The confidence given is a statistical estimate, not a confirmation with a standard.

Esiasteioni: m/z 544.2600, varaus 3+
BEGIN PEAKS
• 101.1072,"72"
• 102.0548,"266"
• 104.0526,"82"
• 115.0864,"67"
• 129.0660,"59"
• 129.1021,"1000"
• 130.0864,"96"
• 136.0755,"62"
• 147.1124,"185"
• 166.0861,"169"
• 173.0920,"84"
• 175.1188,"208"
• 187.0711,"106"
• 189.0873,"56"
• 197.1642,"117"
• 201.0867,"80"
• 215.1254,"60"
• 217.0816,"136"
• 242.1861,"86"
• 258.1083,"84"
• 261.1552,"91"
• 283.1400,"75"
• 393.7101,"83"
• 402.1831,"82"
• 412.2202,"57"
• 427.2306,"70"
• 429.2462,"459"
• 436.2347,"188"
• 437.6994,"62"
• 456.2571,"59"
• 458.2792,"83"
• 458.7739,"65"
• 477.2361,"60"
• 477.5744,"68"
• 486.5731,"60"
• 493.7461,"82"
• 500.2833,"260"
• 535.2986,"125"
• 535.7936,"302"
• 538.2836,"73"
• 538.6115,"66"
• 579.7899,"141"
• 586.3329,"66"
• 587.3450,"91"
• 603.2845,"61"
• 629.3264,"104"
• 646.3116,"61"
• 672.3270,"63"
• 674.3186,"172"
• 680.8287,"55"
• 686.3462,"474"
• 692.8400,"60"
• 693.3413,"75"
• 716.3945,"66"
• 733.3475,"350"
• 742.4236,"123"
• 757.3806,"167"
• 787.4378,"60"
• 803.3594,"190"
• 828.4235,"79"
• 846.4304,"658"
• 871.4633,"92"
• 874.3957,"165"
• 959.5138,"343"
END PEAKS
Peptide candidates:
- AEKVDMEAAGEAPANK - 0.99
Mods: none | Chemical formula: C67H111N19O26S | Calculated monoisotopic mass: 1629.7668 Da | Precursor error: -5.3 ppm | Share of listed intensity explained: 48% | Bonds covered: 10 of 15 | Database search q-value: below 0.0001 | Precursor neutral mass: 1629.758 Da | Residues whose order the peaks leave open: A1-E2, K3-M6, P13-A14
Peak assignments:
- y1 +K, 147.1124
- y2 +N, 261.1552
- y4 +PA, 429.2462
- y4 2+, 215.1254
- y5 +A, 500.2833
- y6 +E, 629.3264
- y7 +G, 686.3462
- y8 +A, 757.3806
- y9 +A, 828.4235
- b2 +AE, 201.0867
- b6, 674.3186
- b7 +E, 803.3594
- b7 2+, 402.1831
- b8 +A, 874.3957
- b8 2+, 437.6994
- y1-H2O, 129.1021
- y1-NH3, 130.0864
- y4-NH3, 412.2202
- a2, 173.0920
- int(AGE), 258.1083
- int(PAN), 283.1400
- imm. K, 101.1072
- imm. E, 102.0548
- imm. M, 104.0526
Probably mixed in: KLLSQEVDR, 2+, precursor 544.31. Ions: y1 175.1188, b2 242.1861, y5 646.3116, y6 733.3475, y7 846.4304, y8 959.5138

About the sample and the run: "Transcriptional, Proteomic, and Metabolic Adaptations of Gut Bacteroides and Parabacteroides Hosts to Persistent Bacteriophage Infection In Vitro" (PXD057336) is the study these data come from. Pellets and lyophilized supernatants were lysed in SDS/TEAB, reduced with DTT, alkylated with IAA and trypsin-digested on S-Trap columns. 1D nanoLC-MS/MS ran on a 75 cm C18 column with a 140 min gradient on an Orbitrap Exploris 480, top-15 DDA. Proteolysis was carried out with trypsin. Spectra from Orbitrap Exploris 480, fragmentation method HCD.